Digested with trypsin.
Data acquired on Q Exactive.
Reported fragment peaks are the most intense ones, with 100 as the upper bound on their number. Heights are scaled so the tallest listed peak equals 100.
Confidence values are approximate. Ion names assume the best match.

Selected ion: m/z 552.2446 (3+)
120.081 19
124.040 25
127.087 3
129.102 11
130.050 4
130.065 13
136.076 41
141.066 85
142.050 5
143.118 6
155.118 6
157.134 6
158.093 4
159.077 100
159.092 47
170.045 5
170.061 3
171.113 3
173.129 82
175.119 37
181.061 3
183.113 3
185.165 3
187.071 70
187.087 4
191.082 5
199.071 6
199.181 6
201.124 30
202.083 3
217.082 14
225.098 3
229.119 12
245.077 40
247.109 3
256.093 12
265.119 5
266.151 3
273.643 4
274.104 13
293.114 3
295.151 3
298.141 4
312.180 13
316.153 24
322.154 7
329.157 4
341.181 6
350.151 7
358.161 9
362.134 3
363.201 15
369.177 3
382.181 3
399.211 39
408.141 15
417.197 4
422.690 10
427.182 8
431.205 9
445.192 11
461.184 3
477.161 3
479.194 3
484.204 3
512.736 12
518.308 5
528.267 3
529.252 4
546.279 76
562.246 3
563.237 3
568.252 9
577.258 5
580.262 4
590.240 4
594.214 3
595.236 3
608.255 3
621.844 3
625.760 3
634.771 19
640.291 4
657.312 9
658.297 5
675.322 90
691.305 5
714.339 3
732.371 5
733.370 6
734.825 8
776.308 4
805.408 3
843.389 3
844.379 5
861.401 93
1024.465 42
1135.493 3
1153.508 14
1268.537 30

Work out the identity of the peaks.
120.081 -> imm F | 136.076 -> imm Y | 158.093 -> y1-NH3 | 159.077 -> a2 | 159.092 -> imm W | 173.129 -> internal SL-CO | 175.119 -> y1 | 183.113 -> internal SL-H2O | 187.071 -> b2 | 199.071 -> internal ES-H2O | 201.124 -> internal SL | 217.082 -> internal ES | 225.098 -> internal SH | 229.119 -> internal LD | 245.077 -> internal DE | 256.093 -> b3-H2O | 265.119 -> internal EY-CO | 273.643 -> y4++ | 274.104 -> b3 | 293.114 -> internal EY | 295.151 -> y2-NH3 | 298.141 -> internal SLD-H2O | 312.180 -> y2 | 316.153 -> internal SLD | 322.154 -> internal YW-CO | 329.157 -> y5-H2O++ | 350.151 -> internal YW | 358.161 -> internal LDE | 369.177 -> b4-H2O | 382.181 -> y3-NH3 | 399.211 -> y3 | 408.141 -> internal DEY | 422.690 -> y6-NH3++ | 431.205 -> y6++ | 445.192 -> internal ESLD | 461.184 -> internal EYW-H2O | 479.194 -> internal EYW | 484.204 -> b5-H2O | 512.736 -> y7++ | 528.267 -> y4-H2O | 529.252 -> y4-NH3 | 546.279 -> y4 | 568.252 -> y8-H2O++ | 577.258 -> y8++ | 625.760 -> y9-H2O++ | 634.771 -> y9++ | 657.312 -> y5-H2O | 658.297 -> y5-NH3 | 675.322 -> y5 | 734.825 -> y11++ | 776.308 -> b7-H2O | 843.389 -> y6-H2O | 844.379 -> y6-NH3 | 861.401 -> y6 | 1024.465 -> y7 | 1135.493 -> y8-H2O | 1153.508 -> y8 | 1268.537 -> y9

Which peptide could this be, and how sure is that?
  GESLDEYWEFSHR	0.99

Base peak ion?
The peak at m/z 159.077 belongs to a2, i.e. the first 2 residues (GE), charge 1+, minus CO.

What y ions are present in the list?
y1, y2, y3, y4, y5, y6, y7, y8, y9 and y11.

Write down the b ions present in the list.
b2 and b3.

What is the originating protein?
Adenosylhomocysteinase (ahcY, A0AA88Z7X3, Burkholderia cepacia), residues 110 to 122; the same sequence is also encoded elsewhere (other genes: 1).